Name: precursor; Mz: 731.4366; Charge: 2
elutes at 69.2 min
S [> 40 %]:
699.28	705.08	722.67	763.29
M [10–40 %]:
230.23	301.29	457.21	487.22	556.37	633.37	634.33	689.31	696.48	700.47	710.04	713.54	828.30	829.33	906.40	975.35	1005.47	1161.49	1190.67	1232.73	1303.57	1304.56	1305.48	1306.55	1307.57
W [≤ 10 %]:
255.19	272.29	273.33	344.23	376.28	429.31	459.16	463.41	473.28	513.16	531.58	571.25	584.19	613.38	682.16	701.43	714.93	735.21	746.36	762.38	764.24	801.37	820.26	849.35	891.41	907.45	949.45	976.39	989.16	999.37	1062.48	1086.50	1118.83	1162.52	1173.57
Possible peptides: {"(+229.16)-NLVGSEGLSK(+229.16)": "99%"}
PTMs: a TMT 6/10/11-plex tag on the N-terminus and a TMT 6/10/11-plex tag on K10
Calculated monoisotopic mass: 1460.8604 Da
Backbone bonds with an ion: 8 of 9
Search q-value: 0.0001
Taxon: Mus musculus
Peak assignments:
- y1, 376.28
- y2, 463.41
- y4, 633.37
- y5, 762.38
- y6, 849.35
- y7, 906.40
- y8, 1005.47
- b1, 344.23
- b2, 457.21
- b3, 556.37
- b4, 613.38
- b8, 999.37
- b9, 1086.50
- a2, 429.31
- a6, 801.37
- parent-H2O++, 722.67
- y7 M+1, 907.45

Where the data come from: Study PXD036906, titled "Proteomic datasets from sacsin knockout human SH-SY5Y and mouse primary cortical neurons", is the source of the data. Origin (species): Mus musculus. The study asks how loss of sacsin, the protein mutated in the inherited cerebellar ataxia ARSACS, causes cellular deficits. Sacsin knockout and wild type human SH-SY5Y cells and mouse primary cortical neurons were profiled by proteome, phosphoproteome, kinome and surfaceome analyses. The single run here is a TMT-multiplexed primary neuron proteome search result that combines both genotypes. Peptides were generated by digestion with trypsin. Method used for fragmentation: CID. Expect fragment mass errors of up to 0.5 m/z.